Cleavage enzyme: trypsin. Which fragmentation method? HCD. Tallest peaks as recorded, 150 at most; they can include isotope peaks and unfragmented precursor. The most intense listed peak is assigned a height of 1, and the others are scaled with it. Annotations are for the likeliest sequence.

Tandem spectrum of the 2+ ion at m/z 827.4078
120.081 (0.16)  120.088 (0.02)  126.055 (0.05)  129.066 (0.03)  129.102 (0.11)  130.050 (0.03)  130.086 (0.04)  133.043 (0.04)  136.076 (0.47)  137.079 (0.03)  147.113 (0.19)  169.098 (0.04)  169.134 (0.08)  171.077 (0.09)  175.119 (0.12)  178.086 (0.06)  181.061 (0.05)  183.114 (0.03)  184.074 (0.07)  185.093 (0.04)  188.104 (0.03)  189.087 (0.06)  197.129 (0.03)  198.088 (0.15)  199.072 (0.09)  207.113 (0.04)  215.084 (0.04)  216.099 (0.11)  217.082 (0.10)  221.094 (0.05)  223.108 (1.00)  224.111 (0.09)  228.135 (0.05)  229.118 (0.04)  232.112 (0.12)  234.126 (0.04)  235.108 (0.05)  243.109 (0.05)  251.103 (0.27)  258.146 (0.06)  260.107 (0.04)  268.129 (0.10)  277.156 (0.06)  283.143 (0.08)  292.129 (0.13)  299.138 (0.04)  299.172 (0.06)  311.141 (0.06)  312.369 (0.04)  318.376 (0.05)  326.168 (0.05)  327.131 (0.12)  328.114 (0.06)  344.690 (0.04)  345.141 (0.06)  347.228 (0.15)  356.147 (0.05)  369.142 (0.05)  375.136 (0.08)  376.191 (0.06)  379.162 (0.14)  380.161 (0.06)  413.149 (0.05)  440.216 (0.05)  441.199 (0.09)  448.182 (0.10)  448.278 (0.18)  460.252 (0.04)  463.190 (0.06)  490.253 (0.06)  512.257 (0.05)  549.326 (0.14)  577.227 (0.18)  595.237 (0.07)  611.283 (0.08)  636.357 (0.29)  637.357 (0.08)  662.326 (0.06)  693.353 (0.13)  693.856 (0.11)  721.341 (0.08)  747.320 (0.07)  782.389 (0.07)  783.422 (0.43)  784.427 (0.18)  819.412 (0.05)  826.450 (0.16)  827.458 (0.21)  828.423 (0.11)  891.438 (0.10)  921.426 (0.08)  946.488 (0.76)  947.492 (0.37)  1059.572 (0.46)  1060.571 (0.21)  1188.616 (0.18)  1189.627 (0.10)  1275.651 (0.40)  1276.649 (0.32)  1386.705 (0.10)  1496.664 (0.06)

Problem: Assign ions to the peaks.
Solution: 120.081 imm. F, 129.102 y1-H2O, 130.086 y1-NH3, 136.076 imm. Y, 137.079 imm. Y iso1, 147.113 y1, 171.077 ST-H2O internal, 188.104 QS-CO internal, 189.087 ST internal, 198.088 QS-H2O internal, 199.072 SE-H2O internal, 207.113 FS-CO internal, 216.099 QS internal, 217.082 SE internal, 223.108 a2, 224.111 a2 iso1, 235.108 FS internal, 251.103 b2, 277.156 IY internal, 283.143 YF-CO internal, 292.129 YQ internal, 311.141 YF internal, 327.131 QSE-H2O internal, 345.141 QSE internal, 347.228 y3, 379.162 b3, 380.161 b3 iso1, 448.182 b4-H2O, 448.278 y4, 549.326 y5, 577.227 b5-H2O, 595.237 b5, 636.357 y6, 637.357 y6 iso1, 693.353 y12-H2O 2+, 693.856 y12-H2O 2+ iso1, 783.422 y7, 784.427 y7 iso1, 946.488 y8, 947.492 y8 iso1, 1059.572 y9, 1060.571 y9 iso1, 1188.616 y10, 1189.627 y10 iso1, 1275.651 y11, 1276.649 y11 iso1

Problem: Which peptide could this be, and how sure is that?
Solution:
#1 SYQSEIYFSTTSLK (99%)

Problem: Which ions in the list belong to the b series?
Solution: b2, b3 and b5.

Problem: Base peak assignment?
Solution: The identity of the m/z 223.108 peak is a2: the first 2 residues (SY), charge 1+, minus CO.

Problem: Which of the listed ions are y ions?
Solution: y1, y3, y4, y5, y6, y7, y8, y9, y10 and y11.